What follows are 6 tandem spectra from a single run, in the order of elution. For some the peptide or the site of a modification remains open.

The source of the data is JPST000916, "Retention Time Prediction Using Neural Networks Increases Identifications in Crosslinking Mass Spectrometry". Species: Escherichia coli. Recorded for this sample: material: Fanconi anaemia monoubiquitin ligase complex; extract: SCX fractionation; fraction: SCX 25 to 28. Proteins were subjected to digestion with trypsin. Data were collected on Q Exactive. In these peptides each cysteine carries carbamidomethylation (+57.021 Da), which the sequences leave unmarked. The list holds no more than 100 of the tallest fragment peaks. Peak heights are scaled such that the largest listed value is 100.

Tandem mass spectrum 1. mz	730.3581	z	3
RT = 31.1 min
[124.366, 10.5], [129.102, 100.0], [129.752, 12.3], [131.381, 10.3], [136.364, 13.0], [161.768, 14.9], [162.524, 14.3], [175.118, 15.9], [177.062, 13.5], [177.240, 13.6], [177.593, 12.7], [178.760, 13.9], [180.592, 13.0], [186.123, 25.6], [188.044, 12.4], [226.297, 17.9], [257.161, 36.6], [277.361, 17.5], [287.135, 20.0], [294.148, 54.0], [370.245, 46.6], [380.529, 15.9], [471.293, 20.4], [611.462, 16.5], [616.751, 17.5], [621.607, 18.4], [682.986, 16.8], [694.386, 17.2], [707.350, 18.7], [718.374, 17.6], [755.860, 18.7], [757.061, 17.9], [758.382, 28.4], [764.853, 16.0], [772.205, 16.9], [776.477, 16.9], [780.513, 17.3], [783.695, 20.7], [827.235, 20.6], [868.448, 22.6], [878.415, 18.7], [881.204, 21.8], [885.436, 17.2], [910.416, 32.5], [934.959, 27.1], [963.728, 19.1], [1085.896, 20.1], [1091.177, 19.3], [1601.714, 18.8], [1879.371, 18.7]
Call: AGKITEQEAQEM[+15.9949]VDHLVM[+15.9949]K [0.90]
Formula: C91H153N25O33S2
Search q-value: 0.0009
Order taken from the database: A1-K3, E6-V13, D14-V17, M18-K19
Ion assignments:
129.102	y1-18
294.148	y2
370.245	b4
257.161	b3
910.416	y15^2
758.382	y6
471.293	b5
878.415	y15-64^2
694.386	y6-64
764.853	b14-18^2

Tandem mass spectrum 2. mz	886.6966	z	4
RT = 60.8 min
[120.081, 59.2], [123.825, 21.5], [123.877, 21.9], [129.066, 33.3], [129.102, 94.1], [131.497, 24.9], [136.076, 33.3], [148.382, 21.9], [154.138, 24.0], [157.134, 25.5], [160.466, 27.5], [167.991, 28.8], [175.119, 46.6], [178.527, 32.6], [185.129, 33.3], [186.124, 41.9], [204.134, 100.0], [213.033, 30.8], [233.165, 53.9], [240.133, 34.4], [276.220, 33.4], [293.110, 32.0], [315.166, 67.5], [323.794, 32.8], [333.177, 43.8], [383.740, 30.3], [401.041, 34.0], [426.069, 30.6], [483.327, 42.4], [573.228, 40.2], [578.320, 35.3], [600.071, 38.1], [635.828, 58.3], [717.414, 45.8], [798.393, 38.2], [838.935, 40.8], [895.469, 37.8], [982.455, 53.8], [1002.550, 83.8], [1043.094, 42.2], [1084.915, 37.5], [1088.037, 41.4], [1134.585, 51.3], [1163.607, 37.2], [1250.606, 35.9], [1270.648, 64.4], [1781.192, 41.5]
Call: IFNTNHAFCLETEKGAEIVVHMGIDTVALEGK [0.90]
Formula: C156H247N41O49S2
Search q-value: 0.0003
Order taken from the database: I1-A7, F8-L10, E11-V19, H21-M22, G23-D25, T26-L29, G31-K32
Ion assignments:
204.134	y2
129.102	y1-18
1002.550	y10
315.166	y3-18
1270.648	y12
120.081	imm. F
635.828	y12^2
233.165	a2
717.414	y7
333.177	y3
186.124	y2-18
1088.037	b19^2
798.393	b7
1163.607	y22^2

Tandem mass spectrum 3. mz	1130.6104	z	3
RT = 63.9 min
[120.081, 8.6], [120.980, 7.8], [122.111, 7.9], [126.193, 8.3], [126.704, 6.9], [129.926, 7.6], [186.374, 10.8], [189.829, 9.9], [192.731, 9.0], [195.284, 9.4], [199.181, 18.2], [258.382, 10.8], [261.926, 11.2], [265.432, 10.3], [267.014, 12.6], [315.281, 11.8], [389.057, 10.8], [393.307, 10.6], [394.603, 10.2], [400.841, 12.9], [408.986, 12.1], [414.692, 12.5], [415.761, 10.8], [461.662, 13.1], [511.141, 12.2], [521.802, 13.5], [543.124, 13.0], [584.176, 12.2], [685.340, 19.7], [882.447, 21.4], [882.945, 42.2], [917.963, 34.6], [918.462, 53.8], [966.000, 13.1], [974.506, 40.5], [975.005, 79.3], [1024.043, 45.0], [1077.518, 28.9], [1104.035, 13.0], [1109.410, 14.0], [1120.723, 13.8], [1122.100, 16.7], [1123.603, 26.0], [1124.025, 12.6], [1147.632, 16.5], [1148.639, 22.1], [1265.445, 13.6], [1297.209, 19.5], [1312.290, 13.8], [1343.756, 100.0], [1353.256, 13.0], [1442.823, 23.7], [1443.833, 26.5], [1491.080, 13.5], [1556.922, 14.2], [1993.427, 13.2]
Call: LIEEEALKENTQEVHAIVPVPIASYLLNEK [0.60]
Ion assignments:
1343.756	y12
975.005	b17^2 isotope
918.462	b16^2 isotope
1024.043	b18^2
882.945	b15^2 isotope
974.506	b17^2
917.963	b16^2
1443.833	y13 isotope
1442.823	y13
1148.639	y10 isotope
882.447	b15^2
685.340	b6
1297.209	b24-18^2
199.181	a2
1122.100	b20^2
1147.632	y10
966.000	b17-17^2
1353.256	y24^2

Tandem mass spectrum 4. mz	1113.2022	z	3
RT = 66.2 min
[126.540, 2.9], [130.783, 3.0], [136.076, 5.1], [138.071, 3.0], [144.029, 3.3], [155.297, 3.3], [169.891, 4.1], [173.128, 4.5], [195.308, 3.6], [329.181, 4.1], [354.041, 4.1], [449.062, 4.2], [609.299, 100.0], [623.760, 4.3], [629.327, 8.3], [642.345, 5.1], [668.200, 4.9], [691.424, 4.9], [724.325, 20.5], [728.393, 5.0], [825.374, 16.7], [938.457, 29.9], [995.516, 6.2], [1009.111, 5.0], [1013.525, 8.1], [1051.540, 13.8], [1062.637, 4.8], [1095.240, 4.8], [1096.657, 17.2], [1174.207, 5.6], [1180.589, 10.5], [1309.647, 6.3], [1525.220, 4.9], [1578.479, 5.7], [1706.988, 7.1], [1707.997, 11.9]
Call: AIGATGSAVGEVVFNTSM[+15.9949]TGYQEILTDPSYSR [0.90]
Formula: C144H225N37O52S
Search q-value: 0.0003
Order taken from the database: A1-A8, G10-V12, V13-Q22, P28-R32
Ion assignments:
609.299	y5
938.457	y8
724.325	y6
825.374	y7
1051.540	y9
1180.589	y10
629.327	b8
1013.525	b12
995.516	b12-18
136.076	imm. Y
728.393	b9

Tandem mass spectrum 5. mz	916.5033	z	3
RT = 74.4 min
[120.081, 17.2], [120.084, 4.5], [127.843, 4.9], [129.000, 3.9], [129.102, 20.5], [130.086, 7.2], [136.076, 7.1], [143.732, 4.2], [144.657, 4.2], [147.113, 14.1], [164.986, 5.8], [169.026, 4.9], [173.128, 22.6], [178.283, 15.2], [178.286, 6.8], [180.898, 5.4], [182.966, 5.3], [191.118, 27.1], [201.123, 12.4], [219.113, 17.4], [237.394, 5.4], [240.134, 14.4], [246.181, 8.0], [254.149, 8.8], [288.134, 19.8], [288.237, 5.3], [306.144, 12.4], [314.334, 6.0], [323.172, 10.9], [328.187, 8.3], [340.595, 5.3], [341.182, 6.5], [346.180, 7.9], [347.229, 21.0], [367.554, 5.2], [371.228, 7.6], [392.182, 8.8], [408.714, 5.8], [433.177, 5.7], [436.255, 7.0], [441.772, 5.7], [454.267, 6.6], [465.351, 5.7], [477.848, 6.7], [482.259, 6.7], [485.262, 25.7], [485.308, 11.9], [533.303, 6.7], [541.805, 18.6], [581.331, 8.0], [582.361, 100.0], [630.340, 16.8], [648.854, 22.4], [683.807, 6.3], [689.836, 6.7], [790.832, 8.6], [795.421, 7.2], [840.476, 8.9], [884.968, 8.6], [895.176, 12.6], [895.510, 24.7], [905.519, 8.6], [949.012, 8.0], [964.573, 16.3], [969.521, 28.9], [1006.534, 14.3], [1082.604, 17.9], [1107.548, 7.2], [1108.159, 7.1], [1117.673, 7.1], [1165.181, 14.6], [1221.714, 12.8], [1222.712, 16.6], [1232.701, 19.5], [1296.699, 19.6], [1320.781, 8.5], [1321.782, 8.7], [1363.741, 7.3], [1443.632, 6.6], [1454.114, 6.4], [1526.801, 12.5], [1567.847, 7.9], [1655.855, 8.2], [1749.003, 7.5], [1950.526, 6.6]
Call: M[+15.9949]VVRQPLELVDMVEKLDLYITVK [0.99]
Formula: C124H211N29O36S2
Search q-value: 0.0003
Order taken from the database: M1-V3, R4-Q5, P6-L7, V10-D11, L18-I20
Ion assignments:
969.521	b8
485.262	b8^2
895.510	precursor-64^3 isotope
648.854	b11^2
347.229	y3
129.102	y1-18
1296.699	b11
1232.701	b11-64
541.805	b9^2
1082.604	b9
630.340	b5
1222.712	y10 isotope
964.573	y8
1006.534	b17^2
147.113	y1
1221.714	y10
895.176	precursor-64^3
1526.801	b13
840.476	b7
392.182	int. DLY
1321.782	y11 isotope
905.519	b8-64
1320.781	y11
328.187	int. LVD
1655.855	b14
949.012	b16^2
246.181	y2
346.180	b3
371.228	int. EKL
1363.741	b12-64
130.086	y1-17
136.076	imm. Y
1117.673	b10-64

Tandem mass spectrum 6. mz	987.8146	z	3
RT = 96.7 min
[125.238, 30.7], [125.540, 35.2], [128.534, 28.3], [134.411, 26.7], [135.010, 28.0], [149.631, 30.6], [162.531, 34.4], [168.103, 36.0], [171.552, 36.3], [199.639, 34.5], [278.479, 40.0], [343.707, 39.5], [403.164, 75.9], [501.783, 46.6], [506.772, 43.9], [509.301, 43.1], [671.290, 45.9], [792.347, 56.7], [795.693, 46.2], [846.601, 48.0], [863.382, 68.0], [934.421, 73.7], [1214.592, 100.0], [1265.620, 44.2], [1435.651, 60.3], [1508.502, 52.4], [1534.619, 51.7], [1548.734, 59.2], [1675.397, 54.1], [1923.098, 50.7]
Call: TMSTIVDAVASVTHIMQEIAAASDEQSR [0.60]
Ion assignments:
1214.592	y23^2
403.164	b4-18
934.421	y9
863.382	y8
1435.651	y13
1548.734	y14
792.347	y7